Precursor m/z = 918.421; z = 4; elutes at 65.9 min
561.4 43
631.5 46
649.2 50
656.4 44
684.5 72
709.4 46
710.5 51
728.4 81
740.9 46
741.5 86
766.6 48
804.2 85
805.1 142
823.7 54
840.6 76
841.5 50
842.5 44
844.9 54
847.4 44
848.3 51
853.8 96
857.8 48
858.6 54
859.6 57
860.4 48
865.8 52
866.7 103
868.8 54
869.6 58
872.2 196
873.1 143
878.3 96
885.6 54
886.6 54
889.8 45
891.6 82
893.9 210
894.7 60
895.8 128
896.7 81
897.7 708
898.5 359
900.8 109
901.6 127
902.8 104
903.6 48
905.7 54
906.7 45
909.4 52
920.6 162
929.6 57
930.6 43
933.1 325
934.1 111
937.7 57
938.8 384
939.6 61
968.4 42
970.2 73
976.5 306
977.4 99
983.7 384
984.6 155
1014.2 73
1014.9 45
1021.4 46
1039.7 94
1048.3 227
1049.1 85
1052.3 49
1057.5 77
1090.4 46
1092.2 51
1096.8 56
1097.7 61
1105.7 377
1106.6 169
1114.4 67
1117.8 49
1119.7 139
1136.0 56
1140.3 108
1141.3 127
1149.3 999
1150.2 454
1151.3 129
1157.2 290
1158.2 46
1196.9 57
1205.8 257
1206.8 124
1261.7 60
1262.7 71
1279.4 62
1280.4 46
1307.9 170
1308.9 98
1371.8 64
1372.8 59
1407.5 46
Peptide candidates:
- TTLSDNLLAGAGM(+15.99)ISDETAGQQLAM(+15.99)DTKEDEQER (99%)
Mods: oxidation on M13 and oxidation on M25; Bond coverage: 11 of 33; Taxon: Haloferax volcanii; Residues the ladder does not order: T1-G10, I14-S15, T18-A19, G20-M25, D26-T27, E29-R34
Fragment annotation: y21³⁺ at 804.2, y6 at 805.1, b17²⁺ at 853.8, y23³⁺ at 872.2, y24³⁺ at 895.8, y15²⁺ at 897.7, y7 at 933.1, y7 iso1 at 934.1, y17²⁺ at 983.7, y18²⁺ at 1048.3, b11 at 1057.5, y19²⁺ at 1105.7, b12 at 1114.4, y9 at 1149.3, y9 iso1 at 1150.2, y21²⁺ at 1205.8, y23²⁺ at 1307.9

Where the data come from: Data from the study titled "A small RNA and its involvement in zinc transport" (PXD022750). The specimen is from Haloferax volcanii. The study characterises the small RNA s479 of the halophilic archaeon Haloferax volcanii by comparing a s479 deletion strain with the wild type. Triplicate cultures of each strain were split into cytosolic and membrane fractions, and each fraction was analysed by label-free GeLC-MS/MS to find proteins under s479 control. Experimental condition: strain: H66; genotype: wild type; material: cells; extract: cytosolic fraction; medium: Hv-Ca medium with uracil; time: exponential phase (OD650 0.6-0.74). Enzyme used for proteolysis: trypsin. Run on LTQ Orbitrap Velos, fragmented with CID. Fragment m/z values are accurate only to about 0.5.